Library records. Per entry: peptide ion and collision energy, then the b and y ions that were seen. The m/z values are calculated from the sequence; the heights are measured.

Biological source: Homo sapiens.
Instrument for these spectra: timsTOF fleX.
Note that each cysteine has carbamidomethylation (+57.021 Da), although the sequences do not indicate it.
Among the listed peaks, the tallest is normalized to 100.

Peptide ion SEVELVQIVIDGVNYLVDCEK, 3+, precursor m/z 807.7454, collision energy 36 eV
570.274 52 y(9)++
656.298 75 y(11)++
763.365 85 y(6)
785.404 15 b(7)
882.945 86 y(15)++
898.488 66 b(8)
926.429 52 y(7)
997.556 100 b(9)
1040.472 88 y(8)
1110.641 42 b(10)
1196.562 52 y(10)

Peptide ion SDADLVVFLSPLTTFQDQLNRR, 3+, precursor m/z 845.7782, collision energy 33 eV
844.958 23 y(14)++
847.420 16 b(8)
918.492 68 y(15)++
960.504 13 b(9)
968.026 100 y(16)++
1017.560 32 y(17)++
1047.536 9 b(10)
1074.102 23 y(18)++
1131.616 5 y(19)++

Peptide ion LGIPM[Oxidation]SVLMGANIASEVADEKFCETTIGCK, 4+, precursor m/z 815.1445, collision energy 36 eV
827.470 37 b(8)
829.382 53 y(14)++
893.903 30 y(15)++
937.419 52 y(16)++
958.510 44 b(9)
968.418 9 y(8)
972.938 83 y(17)++
1015.531 26 b(10)
1029.479 100 y(18)++
1086.501 48 y(19)++
1086.569 42 b(11)